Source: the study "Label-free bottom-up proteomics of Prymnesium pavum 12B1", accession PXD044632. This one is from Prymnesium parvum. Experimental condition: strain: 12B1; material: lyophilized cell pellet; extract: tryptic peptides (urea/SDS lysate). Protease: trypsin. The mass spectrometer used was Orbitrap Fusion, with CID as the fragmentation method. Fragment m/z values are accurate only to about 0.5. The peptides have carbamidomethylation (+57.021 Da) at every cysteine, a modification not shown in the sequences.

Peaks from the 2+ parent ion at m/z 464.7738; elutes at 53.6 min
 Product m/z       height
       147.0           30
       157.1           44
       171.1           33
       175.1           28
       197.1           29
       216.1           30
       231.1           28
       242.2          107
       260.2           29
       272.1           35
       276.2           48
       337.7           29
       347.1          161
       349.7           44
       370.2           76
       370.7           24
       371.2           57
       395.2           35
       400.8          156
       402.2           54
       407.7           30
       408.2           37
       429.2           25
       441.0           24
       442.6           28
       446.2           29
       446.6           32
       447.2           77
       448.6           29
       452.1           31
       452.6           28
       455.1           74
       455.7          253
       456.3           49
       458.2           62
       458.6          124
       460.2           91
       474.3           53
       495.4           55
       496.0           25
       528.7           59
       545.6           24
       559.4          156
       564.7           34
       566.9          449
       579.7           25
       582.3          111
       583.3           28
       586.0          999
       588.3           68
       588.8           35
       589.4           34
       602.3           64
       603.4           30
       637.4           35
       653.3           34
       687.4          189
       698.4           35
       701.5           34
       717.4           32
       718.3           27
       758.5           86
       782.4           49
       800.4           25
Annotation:
* 147.0 = y1+
* 242.2 = b3+
* 276.2 = y2+
* 347.1 = y3+
* 370.2 = b4+
* 400.8 = y7++
* 455.7 = prec-H2O++
* 460.2 = y4+
* 559.4 = y5+
* 582.3 = b6+
* 583.3 = b6+ 13C
* 653.3 = b7+
* 687.4 = y6+
* 782.4 = b8+
* 800.4 = y7+
Potential peptides:
#1 AGLQVLAEK (confidence 99%)
PTMs: none; Precursor error: -6.3 ppm; Matched intensity: 31%; Bond coverage: 7 of 8; Species: Prymnesium parvum; Stretches of unproven order: A1-G2